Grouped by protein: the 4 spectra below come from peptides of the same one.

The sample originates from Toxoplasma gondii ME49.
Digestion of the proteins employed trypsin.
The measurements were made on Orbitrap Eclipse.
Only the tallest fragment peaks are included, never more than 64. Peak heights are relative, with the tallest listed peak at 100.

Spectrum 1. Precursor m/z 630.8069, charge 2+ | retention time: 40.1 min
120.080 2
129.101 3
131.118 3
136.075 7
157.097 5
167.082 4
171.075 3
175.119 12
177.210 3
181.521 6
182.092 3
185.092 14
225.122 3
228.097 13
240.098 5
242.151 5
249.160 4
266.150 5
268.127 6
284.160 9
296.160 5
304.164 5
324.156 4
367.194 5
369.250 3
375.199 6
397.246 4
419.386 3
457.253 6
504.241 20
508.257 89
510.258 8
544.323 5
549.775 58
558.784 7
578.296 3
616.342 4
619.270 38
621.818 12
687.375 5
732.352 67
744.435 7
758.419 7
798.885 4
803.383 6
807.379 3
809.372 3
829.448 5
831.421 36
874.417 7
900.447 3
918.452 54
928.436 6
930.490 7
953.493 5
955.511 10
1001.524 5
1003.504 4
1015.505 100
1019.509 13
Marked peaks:
y1 175.119
y2 304.164
y3 375.199
y4 504.241
y5 619.270
y6 732.352
y7 831.421
y8 918.452
y9 1015.505
y9++ 508.257
y10++ 558.784
y8-H2O 900.447
y10-H2O++ 549.775
b3-H2O 228.097
int PS-CO 157.097
int PS-H2O 167.082
int PS 185.092
int PSV-H2O 266.150
int PSV 284.160
int PSVL 397.246
Peptide candidates: {"GSTPSVLDEAER": "99%"}
Probably mixed in: TSAATAAALAAADR, charge 2, m/z 630.83; its peaks: y6 616.342, y7 687.375, y8 758.419, y9 829.448

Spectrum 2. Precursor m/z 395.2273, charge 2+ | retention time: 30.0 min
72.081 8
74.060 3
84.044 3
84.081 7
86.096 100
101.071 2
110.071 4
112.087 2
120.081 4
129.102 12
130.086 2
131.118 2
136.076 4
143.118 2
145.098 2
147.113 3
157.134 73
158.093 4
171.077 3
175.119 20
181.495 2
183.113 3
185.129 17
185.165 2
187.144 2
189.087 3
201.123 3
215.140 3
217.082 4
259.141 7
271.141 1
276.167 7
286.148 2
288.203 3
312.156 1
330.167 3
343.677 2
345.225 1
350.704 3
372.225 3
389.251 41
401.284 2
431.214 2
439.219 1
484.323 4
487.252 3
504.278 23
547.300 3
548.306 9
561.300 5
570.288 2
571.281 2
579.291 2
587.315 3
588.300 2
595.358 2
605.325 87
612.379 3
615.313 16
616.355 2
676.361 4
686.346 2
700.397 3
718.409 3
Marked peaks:
y1 175.119
y2 276.167
y3 389.251
y4 504.278
y5 605.325
y6 718.409
b2 185.129
y1-NH3 158.093
y2-NH3 259.141
y3-NH3 372.225
y4-NH3 487.252
y5-H2O 587.315
y5-NH3 588.300
y6-H2O 700.397
y6-H2O++ 350.704
a2 157.134
int LT-CO 187.144
int TD-CO 189.087
int LT 215.140
int TD 217.082
int LTD-H2O 312.156
int LTD 330.167
int TDLT 431.214
immonium T 74.060
immonium L/I 86.096
immonium R-NH3 112.087
Peptide candidates: {"ALTDLTR": "99%"}

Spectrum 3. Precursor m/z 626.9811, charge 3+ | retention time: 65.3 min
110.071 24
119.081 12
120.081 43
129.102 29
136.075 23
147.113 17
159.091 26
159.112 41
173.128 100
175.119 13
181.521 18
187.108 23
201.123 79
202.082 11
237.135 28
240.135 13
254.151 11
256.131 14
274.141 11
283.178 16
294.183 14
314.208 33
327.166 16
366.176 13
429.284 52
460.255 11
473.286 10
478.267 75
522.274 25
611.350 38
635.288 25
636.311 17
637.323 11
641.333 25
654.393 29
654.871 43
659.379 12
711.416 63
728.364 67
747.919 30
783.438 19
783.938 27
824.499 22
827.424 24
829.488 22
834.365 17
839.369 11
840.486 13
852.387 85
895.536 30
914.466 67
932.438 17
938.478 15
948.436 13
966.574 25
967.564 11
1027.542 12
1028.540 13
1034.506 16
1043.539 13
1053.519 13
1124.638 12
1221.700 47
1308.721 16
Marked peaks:
y1 147.113
y2 294.183
y4 478.267
y5 641.333
y6 728.364
y7 827.424
y8 914.466
y9 1027.542
b2 237.135
b3 366.176
b5 522.274
b6 636.311
b8 852.387
y1-H2O 129.102
y4-H2O 460.255
b8-H2O 834.365
b9-NH3 948.436
b10-H2O 1034.506
int SVS-H2O 256.131
int SVS 274.141
immonium H 110.071
immonium F 120.081
immonium Y 136.075
y9 M+1 1028.540
Peptide candidates: {"VHEGVNTDISVSYPSFK": "99%"}
Probably mixed in: SLLASVSPSAAALGPGAPGKK, charge 3, m/z 627.03; its peaks: b2 201.123, b3 314.208, y4 429.284, y7 654.393, y8 711.416, y9 824.499, y10 895.536, y11 966.574, y13 1124.638, y14 1221.700

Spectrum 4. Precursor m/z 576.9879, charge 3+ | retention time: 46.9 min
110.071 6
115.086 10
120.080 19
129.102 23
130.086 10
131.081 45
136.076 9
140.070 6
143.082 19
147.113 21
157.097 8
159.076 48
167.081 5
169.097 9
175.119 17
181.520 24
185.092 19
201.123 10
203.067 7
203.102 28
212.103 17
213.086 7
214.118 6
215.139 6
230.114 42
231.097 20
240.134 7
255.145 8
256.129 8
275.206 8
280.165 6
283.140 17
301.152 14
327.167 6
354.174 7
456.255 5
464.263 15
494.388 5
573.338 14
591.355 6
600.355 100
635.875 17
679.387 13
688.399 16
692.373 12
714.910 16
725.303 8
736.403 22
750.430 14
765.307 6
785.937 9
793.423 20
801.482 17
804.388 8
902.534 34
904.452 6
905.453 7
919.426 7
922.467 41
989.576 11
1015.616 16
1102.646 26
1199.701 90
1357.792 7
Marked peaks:
y1 147.113
y2 275.206
y6 688.399
y7 801.482
y8 902.534
y9 1015.616
y10 1102.646
y11 1199.701
y11++ 600.355
y12++ 635.875
y13 1357.792
y13++ 679.387
y14++ 714.910
y15++ 750.430
y16++ 785.937
b2 159.076
b3 230.114
b4 301.152
y1-H2O 129.102
y1-NH3 130.086
y11-H2O++ 591.355
b3-H2O 212.103
b4-H2O 283.140
b5-H2O 354.174
a2 131.081
int AA-CO 115.086
int AA 143.082
int PS-CO 157.097
int PS-H2O 167.081
int AP 169.097
int PS 185.092
int SL 201.123
int AAA 214.118
int LT 215.139
int SAP 256.129
int ASAP 327.167
Peptide candidates: {"SAAAASAPSLTINAVEKK": "99%"}

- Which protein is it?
  CCT-theta (TGME49_287500, S8F8T7).

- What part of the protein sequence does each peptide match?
  ALTDLTR (35-41), GSTPSVLDEAER (377-388), VHEGVNTDISVSYPSFK (474-490), SAAAASAPSLTINAVEKK (491-508).

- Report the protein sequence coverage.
  The peptides include 54 of the 556 residues of the protein (10%).